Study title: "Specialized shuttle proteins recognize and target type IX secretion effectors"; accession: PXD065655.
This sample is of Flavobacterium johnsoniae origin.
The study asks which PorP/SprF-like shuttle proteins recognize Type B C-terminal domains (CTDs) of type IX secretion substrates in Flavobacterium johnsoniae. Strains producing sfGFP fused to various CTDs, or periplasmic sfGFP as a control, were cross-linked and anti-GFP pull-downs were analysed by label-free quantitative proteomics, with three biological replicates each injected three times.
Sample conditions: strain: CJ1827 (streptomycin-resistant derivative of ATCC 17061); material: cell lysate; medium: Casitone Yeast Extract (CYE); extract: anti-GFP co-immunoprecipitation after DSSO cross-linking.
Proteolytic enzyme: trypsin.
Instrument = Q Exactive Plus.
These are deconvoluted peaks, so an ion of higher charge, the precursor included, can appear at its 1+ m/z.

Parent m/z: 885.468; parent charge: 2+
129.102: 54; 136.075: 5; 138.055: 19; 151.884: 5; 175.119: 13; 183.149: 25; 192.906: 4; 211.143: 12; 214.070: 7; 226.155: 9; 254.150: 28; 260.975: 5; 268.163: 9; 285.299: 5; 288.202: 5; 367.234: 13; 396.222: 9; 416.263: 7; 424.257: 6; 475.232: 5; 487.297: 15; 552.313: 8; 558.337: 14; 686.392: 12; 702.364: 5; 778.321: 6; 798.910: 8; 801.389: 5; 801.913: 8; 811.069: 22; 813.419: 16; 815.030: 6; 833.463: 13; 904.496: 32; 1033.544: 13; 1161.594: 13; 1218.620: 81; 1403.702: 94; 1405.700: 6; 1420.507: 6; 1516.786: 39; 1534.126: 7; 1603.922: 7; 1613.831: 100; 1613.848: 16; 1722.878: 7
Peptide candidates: {"[+57.0215]-VPIGQGQEAFQAAQLR": "85%", "anything else": "15%"}
Modifications: carbamidomethylation on the N-terminus | Elemental formula: C77H124N24O24 | Share of listed intensity explained: 69% | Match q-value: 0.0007 | Neutral mass: 1768.921 Da | Residues whose order the peaks leave open: none
Ions assigned:
175.119 y1
288.202 y2
416.263 y3
487.297 y4
558.337 y5
686.392 y6
833.463 y7
904.496 y8
1033.544 y9
1161.594 y10
1218.620 y11
1403.702 y13
702.364 y13++
1516.786 y14
1613.848 y15
254.150 b2
367.234 b3
424.257 b4
552.313 b5
798.910 y15-NH3++
129.102 a1
226.155 a2
183.149 int PI-CO
211.143 int PI
268.163 int PIG
396.222 int PIGQ